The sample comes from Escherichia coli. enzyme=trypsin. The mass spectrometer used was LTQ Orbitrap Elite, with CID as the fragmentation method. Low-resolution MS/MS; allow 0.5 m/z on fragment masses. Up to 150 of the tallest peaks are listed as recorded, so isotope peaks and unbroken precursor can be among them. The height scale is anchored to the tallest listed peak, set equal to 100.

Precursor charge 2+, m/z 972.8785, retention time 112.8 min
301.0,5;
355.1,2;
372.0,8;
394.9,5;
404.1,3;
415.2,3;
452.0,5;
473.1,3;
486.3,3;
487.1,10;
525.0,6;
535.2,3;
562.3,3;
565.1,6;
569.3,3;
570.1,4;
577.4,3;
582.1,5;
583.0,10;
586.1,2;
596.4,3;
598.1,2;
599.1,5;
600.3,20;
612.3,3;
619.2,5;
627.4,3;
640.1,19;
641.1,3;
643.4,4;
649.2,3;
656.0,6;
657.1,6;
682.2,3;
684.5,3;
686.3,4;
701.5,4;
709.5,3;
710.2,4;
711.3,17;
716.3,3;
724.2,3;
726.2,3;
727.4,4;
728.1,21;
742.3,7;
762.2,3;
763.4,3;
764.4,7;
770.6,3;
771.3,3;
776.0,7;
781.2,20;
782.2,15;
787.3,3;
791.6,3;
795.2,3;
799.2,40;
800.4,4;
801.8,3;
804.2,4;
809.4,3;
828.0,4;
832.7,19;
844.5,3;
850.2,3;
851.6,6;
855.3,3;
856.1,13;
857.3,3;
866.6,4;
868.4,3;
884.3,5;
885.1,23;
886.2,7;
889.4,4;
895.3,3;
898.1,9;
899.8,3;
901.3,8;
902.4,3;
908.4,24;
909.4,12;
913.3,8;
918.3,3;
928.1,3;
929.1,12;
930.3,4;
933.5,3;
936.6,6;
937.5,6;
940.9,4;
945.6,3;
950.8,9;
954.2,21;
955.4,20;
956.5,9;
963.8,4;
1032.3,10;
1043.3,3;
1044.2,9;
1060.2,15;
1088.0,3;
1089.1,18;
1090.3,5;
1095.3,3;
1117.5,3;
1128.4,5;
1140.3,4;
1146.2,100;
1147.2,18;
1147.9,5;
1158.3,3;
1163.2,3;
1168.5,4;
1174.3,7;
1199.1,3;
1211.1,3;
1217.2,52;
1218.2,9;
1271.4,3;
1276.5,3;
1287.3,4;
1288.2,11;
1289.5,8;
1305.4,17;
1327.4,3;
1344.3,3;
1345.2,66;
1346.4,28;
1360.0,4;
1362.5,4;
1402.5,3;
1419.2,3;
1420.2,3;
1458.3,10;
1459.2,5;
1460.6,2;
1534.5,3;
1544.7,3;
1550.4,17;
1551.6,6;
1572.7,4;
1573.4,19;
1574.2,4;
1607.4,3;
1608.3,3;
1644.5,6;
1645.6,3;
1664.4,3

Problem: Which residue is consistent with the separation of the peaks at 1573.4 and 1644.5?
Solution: The distance between the peaks is 71.1, which fits the residue mass of alanine (A), 71.0.

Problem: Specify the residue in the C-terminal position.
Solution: Methionine, i.e. M.

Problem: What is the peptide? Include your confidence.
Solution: NDAADLGAAGGM(ox)GGMGGMGGMM, probability 95%

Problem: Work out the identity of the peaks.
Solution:
301.0 b(3)
372.0 b(4)
394.9 y(4)
487.1 b(5)
582.1 b(6)-H2O
583.0 y(6) or b(6)-NH3
640.1 b(7)-NH3 or y(7)
657.1 b(7)
710.2 b(8)-H2O
728.1 b(8)
781.2 b(9)-H2O
799.2 b(9)
828.0 y(9)
856.1 b(10)
857.3 b(10) 13C
885.1 y(10)
886.2 y(10) 13C
913.3 b(11)
1032.3 y(11) or a(12)
1043.3 b(12)-NH3
1060.2 b(12)
1089.1 y(12)
1146.2 y(13)
1147.2 y(13) 13C
1174.3 b(14)
1217.2 y(14)
1218.2 y(14) 13C
1287.3 b(15)-H2O
1288.2 y(15)
1305.4 b(15)
1344.3 b(16)-H2O
1345.2 y(16)
1346.4 y(16) 13C
1362.5 b(16)
1458.3 y(17)
1459.2 y(17) 13C
1550.4 b(18)
1551.6 b(18) 13C
1573.4 y(18)
1574.2 y(18) 13C
1607.4 b(19)
1608.3 b(19) 13C
1644.5 y(19)
1645.6 y(19) 13C
1664.4 b(20)

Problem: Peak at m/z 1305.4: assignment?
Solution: It is b(15) at m/z 1305.4: the first 15 residues (NDAADLGAAGGMGGM), charge 1+.

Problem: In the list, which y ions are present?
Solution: y4, y9, y10, y12, y13, y14, y15, y16, y17, y18 and y19.

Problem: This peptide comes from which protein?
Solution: Chaperonin GroEL (groEL, P0A6F7), residues 527 to 548.

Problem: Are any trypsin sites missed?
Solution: Missed cleavages: none.